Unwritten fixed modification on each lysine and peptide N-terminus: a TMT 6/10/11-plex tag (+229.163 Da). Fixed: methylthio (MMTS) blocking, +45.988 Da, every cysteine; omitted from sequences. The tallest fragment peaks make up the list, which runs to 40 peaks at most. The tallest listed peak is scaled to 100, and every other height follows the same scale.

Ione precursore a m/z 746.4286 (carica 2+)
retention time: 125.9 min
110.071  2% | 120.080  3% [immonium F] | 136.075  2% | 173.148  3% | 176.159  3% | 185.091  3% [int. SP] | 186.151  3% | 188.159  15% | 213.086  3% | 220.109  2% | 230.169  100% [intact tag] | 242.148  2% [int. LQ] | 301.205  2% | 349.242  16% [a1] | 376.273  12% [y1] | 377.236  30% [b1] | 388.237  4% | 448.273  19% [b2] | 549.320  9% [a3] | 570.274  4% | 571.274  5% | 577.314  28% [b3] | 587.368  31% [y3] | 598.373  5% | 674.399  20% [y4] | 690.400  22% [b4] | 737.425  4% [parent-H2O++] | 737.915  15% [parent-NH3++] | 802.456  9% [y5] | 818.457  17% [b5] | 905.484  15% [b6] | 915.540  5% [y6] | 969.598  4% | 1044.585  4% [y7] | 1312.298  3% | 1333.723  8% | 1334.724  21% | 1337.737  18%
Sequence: FAELQSPNK
P(correct): 99%
Close rivals: none close
Mods: only the fixed ones | Neutral mass: 1490.843 Da

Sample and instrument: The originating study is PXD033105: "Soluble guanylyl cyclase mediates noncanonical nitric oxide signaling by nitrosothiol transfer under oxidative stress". Species in the dataset: Mus musculus and Rattus norvegicus. Proteins were digested with trypsin. Instrument | Q Exactive HF.